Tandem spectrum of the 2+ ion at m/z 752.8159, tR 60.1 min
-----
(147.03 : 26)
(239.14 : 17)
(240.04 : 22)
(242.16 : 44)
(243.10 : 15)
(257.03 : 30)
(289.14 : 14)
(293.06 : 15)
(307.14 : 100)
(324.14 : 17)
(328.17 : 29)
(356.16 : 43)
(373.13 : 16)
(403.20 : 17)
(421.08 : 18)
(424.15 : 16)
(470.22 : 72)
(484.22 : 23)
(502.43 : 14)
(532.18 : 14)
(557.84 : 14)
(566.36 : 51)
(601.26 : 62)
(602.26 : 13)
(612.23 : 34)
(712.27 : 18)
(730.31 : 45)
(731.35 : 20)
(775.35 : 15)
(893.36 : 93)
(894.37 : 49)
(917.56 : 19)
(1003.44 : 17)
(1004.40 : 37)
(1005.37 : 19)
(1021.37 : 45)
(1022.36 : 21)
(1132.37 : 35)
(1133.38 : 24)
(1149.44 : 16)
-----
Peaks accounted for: 147.03 y1; 307.14 y2; 470.22 y3; 601.26 y4; 730.31 y5; 893.36 y6; 1021.37 y7; 1149.44 y8; 243.10 b2; 356.16 b3; 484.22 b4; 612.23 b5; 775.35 b6; 289.14 y2-H2O; 712.27 y5-H2O; 1003.44 y7-H2O; 1004.40 y7-NH3; 502.43 y7-H2O^2; 328.17 a3; 602.26 y4 isotope; 731.35 y5 isotope; 894.37 y6 isotope; 1005.37 y7-NH3 isotope; 1022.36 y7 isotope
Best hit: (pyro)-QMIQQYEMYC(cam)K
Est. probability: 99%
Also possible: n/a
Chemical formula: C65H97N15O20S3 | Mass error: -1.6 ppm | Share of listed intensity explained: 70% | Protein match: Chromodomain-helicase-DNA-binding protein 8 (CHD8, Q9HCK8) | Protein's organism: Homo sapiens | Order taken from the database: Q1-M2

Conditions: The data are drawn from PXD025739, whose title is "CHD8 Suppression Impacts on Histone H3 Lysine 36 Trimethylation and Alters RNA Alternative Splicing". Organism of origin: Homo sapiens. Conditions of this sample: strain: iPSC-derived neural progenitor line GM8330-8; material: nuclear fraction; treatment: CHD8 immunoprecipitation (antibody NB100-60417, N-terminal); extract: co-immunoprecipitate, in-gel trypsin digest. The protease used was trypsin. The peptide ions were fragmented by HCD; the mass spectrometer was Orbitrap Fusion. Low-resolution MS/MS; allow 0.5 m/z on fragment masses.